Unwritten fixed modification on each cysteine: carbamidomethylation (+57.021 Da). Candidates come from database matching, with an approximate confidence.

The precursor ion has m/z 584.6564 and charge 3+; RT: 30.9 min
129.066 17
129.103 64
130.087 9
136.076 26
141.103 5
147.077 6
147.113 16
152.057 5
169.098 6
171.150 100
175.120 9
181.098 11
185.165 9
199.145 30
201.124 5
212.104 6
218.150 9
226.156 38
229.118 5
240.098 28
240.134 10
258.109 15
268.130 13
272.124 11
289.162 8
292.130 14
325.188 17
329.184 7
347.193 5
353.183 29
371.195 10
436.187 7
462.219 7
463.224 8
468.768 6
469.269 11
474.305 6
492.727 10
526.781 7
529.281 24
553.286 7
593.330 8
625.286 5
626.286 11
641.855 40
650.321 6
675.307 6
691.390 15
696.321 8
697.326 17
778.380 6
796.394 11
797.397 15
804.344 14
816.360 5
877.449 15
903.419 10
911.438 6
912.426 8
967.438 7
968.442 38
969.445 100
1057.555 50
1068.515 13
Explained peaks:
- 129.103: y1-H2O
- 130.087: y1-NH3
- 147.113: y1
- 240.098: b2-H2O
- 258.109: b2
- 353.183: b3-H2O
- 371.195: b3
- 474.305: y4
- 529.281: y9++
- 593.330: y10++
- 641.855: y11++
- 691.390: y12++
- 1057.555: y9
Candidate: EQIVPKPEEEVAQKK [0.99]
Error: +0.5 ppm | Bonds covered: 7 of 14 | Source protein: Large ribosomal subunit protein uL22 (RPL17, P18621) | Residues: 154-168 | Protein's organism: Homo sapiens | Residues the ladder does not order: E1-Q2, P7-V11, A12-K14
Looks chimeric with: VVGDVAYDEAK, 2+, precursor 583.29. Ions: b2 199.145, y2 218.150, y3 347.193, y4 462.219, y5 625.286, y6 696.321, y9 967.438

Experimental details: Material from Homo sapiens was analysed. Experimental condition: time: 1 h; method: label-free. Proteins were proteolysed with trypsin. Precursors were fragmented using HCD.